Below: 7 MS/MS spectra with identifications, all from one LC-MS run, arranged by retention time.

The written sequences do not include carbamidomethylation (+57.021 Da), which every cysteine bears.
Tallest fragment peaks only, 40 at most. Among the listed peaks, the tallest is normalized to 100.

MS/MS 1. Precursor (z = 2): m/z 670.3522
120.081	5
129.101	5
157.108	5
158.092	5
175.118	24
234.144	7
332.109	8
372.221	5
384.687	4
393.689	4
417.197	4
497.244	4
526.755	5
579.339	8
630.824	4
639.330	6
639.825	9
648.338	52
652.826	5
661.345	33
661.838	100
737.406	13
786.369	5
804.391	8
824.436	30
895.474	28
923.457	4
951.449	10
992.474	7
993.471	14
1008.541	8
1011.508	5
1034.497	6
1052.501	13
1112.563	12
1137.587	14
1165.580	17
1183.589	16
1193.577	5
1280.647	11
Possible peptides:
  RATGESTTFTIR - 99%
Modifications: none
Precursor mass error: +0.5 ppm
Matched intensity: 57%
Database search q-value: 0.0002
Precursor neutral mass: 1338.690 Da
Fragment assignments:
120.08 immonium F
157.11 y1-18
158.09 y1-17
175.12 y1
372.22 y3-17
393.69 b8-18(2+)
497.24 b5-18
526.76 b10(2+)
661.35 parent-18(2+)
661.84 parent-17(2+)
786.37 b8-18
804.39 b8
923.46 a9
951.45 b9
1011.51 y9
1034.50 b10-18
1052.50 b10
1112.56 y10
1137.59 a11
1165.58 b11
1183.59 y11

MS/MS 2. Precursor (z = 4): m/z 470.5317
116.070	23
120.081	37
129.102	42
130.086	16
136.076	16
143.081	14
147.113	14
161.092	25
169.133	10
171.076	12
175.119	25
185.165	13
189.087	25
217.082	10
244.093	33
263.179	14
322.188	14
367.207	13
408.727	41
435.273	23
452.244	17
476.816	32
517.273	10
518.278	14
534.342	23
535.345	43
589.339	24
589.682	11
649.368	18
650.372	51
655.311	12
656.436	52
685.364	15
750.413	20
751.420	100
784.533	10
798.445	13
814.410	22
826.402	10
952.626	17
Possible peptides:
  LSRPVSSAEPAKPVLSIK - 90%
Modifications: none
Precursor mass error: +2.0 ppm
Matched intensity: 28%
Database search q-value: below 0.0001
Precursor neutral mass: 1878.098 Da
Fragment assignments:
129.10 y1-18
130.09 y1-17
147.11 y1
476.82 y9(2+)
535.35 b5-18
589.34 y17(3+)
656.44 y6
784.53 y7
798.45 b8
952.63 y9
Probable co-eluting peptide: STTDVIFR, charge 2, m/z 469.75; its peaks: y1 175.12, b2 189.09, y2 322.19, y3 435.27, y4 534.34, y5 649.37, y6 750.41

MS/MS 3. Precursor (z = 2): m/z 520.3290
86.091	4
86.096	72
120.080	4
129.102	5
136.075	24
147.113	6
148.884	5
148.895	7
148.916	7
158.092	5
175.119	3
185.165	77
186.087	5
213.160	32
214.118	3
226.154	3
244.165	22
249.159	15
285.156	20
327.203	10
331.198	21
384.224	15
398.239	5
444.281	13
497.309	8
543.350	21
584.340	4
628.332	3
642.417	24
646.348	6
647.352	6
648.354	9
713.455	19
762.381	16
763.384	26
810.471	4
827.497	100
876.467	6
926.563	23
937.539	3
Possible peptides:
  IVNAVVISPK - 99%
Modifications: none
Precursor mass error: -0.3 ppm
Matched intensity: 77%
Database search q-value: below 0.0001
Precursor neutral mass: 1038.643 Da
Fragment assignments:
86.10 immonium L/I
129.10 y1-18
147.11 y1
158.09 internal NA-28
185.17 a2
186.09 internal NA
213.16 b2
214.12 internal VN
226.15 y2-18
244.17 y2
285.16 internal VNA
327.20 b3
331.20 y3
384.22 internal VNAV
398.24 b4
444.28 y4
497.31 b5
543.35 y5
642.42 y6
713.46 y7
810.47 y8-17
827.50 y8
926.56 y9

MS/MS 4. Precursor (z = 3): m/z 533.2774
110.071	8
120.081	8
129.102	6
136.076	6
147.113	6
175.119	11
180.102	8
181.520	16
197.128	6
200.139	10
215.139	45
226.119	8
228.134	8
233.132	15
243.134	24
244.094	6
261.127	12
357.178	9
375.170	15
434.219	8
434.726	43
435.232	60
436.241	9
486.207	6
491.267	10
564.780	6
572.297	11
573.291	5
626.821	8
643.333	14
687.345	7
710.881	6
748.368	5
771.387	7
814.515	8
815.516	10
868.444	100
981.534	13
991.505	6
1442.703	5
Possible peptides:
  LENLM(ox)IPQAHPYR - 99%
Modifications: oxidation on M5
Precursor mass error: +1.3 ppm
Matched intensity: 78%
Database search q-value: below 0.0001
Precursor neutral mass: 1596.810 Da
Fragment assignments:
110.07 immonium H
136.08 immonium Y
175.12 y1
200.14 internal NL-28
215.14 a2
226.12 internal PQ
228.13 internal NL
233.13 internal LM(ox)-28
243.13 b2
244.09 internal EN
261.13 internal LM(ox)
357.18 b3
375.17 internal NLM(ox)
434.73 y7(2+)
435.23 y3
491.27 y8(2+)
564.78 y9(2+)
572.30 y4
573.29 b10-18(2+)
643.33 y5
771.39 y6
868.44 y7
981.53 y8

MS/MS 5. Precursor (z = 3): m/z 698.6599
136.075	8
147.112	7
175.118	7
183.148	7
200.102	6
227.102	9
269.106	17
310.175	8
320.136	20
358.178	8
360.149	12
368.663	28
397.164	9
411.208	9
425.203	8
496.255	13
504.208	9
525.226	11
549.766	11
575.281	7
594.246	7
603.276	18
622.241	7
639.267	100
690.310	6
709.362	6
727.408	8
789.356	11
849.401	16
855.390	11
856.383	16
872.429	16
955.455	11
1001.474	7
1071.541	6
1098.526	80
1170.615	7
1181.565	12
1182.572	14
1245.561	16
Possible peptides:
  MHQQNPLM(ox)PEYNVWYK - 99%
Modifications: oxidation on M8
Precursor mass error: +3.8 ppm
Matched intensity: 82%
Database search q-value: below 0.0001
Precursor neutral mass: 2092.958 Da
Fragment assignments:
136.08 immonium Y
147.11 y1
227.10 internal PE
269.11 b2
310.18 y2
320.14 b5(2+)
358.18 internal PLM(ox)
360.15 b6-17(2+)
368.66 b6(2+)
397.16 b3
425.20 b7(2+)
496.26 y3
504.21 internal PEYN
525.23 b4
549.77 y8(2+)
603.28 internal PEYNV
622.24 b5-17
639.27 b5
709.36 y5
789.36 internal PEYNVW
849.40 b7
872.43 y6
1001.47 y7
1098.53 y8
1181.57 y9-64
1182.57 y9-64 M+1
1245.56 y9

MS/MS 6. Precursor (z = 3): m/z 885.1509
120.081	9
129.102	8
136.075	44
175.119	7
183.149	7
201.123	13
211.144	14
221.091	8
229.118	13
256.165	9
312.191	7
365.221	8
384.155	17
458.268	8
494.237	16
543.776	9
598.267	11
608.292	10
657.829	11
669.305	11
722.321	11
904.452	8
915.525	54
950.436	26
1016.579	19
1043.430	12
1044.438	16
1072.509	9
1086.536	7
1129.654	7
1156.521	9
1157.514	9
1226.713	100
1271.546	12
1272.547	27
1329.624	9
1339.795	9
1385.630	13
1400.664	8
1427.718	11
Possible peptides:
  VEPQGHTSNPPAVLPLTPTQTLSLR - 90%
Modifications: none
Precursor mass error: +2.8 ppm
Matched intensity: 53%
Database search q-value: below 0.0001
Precursor neutral mass: 2652.431 Da
Fragment assignments:
175.12 y1
183.15 internal LP-28
201.12 a2
211.14 internal LP
229.12 b2
312.19 internal PLT
365.22 internal PPAV
458.27 y8(2+)
608.29 b12(2+)
657.83 b13(2+)
915.53 y8
950.44 b9
1016.58 y9
1129.65 y10
1226.71 y11
1339.80 y12
1427.72 b14
Probable co-eluting peptide: YGYLDLCDVACYQK, charge 2, m/z 884.39; its peaks: b2 221.09, b3 384.16, y4 598.27, y5 669.31, y8 1043.43, y9 1156.52, y10 1271.55

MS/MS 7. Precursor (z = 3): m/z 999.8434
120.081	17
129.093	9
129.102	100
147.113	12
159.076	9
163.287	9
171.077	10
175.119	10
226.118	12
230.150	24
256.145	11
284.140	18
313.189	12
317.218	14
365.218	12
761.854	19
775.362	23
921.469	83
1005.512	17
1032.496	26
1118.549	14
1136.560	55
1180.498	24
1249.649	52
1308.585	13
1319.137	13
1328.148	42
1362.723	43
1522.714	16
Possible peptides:
  ITKPWTTDTTFDDIILSQPSKEDFAK - 90%
Modifications: none
Precursor mass error: +2.2 ppm
Matched intensity: 81%
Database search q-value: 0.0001
Precursor neutral mass: 2996.508 Da
Fragment assignments:
120.08 immonium F
129.10 y1-18
147.11 y1
226.12 internal QP
230.15 internal TK
256.15 internal PW-28
284.14 internal PW
313.19 internal PSK
365.22 y3
761.85 b13(2+)
921.47 y8
1032.50 y9-17
1118.55 y10-18
1136.56 y10
1249.65 y11
1319.14 y23-18(2+)
1328.15 y23(2+)
1362.72 y12
1522.71 b13

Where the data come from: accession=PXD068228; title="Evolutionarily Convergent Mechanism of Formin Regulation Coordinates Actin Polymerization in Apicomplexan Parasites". Material from Toxoplasma gondii ME49 was analysed. Experimental condition: strain: ME49; extract: in-gel tryptic digest. Digestion protease: trypsin. Instrument | Orbitrap Eclipse.